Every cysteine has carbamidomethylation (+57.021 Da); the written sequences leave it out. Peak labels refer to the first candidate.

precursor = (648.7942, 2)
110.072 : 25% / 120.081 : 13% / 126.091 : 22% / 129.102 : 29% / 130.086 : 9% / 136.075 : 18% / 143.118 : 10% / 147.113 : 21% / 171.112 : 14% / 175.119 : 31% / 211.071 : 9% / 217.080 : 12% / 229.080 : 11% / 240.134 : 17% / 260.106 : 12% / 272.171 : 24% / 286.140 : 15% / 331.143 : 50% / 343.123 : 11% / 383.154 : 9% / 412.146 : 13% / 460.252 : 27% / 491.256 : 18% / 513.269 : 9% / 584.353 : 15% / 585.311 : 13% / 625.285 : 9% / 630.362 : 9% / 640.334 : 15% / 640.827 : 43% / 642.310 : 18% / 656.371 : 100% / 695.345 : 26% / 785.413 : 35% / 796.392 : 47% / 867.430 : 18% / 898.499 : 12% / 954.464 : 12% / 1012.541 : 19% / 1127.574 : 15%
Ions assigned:
120.08 immonium F
175.12 y1
211.07 b2-H2O
229.08 b2
343.12 b3
412.15 b4-H2O
491.26 y5
695.35 y7
796.39 y8
867.43 y9
954.46 y10
Peptide candidates:
- [Acetyl]-ADNSATGFGTGTR - 80%
Precursor neutral mass: 1295.574 Da

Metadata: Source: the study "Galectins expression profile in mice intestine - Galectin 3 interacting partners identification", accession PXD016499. The sample originates from Mus musculus. The sample: strain: C57BL/6; material: jejunum enterocytes. Proteolysis was carried out with trypsin. Which fragmentation method? HCD.